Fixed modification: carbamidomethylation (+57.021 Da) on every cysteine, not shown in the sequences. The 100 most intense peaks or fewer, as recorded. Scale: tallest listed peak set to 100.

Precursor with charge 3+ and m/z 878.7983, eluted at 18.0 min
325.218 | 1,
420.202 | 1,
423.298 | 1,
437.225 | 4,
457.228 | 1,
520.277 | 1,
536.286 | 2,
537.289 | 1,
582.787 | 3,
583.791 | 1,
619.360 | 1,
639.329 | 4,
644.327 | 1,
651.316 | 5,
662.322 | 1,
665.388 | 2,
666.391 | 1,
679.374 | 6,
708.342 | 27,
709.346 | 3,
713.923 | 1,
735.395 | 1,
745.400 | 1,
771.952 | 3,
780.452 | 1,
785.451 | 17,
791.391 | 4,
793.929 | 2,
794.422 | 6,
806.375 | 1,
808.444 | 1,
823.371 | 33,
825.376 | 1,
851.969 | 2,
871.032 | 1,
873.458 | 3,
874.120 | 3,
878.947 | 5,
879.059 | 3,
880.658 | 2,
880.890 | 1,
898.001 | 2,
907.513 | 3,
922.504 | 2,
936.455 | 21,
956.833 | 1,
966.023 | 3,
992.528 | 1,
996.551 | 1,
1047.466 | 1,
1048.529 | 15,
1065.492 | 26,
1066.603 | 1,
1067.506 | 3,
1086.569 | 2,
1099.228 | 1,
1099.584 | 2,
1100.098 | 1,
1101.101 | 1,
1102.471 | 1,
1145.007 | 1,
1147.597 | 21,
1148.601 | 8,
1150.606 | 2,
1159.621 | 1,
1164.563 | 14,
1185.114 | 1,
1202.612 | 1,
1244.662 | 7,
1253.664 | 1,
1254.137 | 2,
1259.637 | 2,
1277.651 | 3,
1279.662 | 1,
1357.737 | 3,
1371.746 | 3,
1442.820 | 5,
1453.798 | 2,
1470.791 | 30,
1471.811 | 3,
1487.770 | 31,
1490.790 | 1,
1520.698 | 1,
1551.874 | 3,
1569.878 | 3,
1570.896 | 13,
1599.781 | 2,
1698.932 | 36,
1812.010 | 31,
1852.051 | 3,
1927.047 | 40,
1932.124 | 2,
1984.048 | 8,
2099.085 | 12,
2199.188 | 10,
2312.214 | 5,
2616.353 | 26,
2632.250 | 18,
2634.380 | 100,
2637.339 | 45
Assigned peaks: none made
First choice: no confident match

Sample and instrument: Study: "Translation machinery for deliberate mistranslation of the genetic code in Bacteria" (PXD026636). Taxonomy: Escherichia coli. Cleaved with trypsin. Acquired on timsTOF Pro.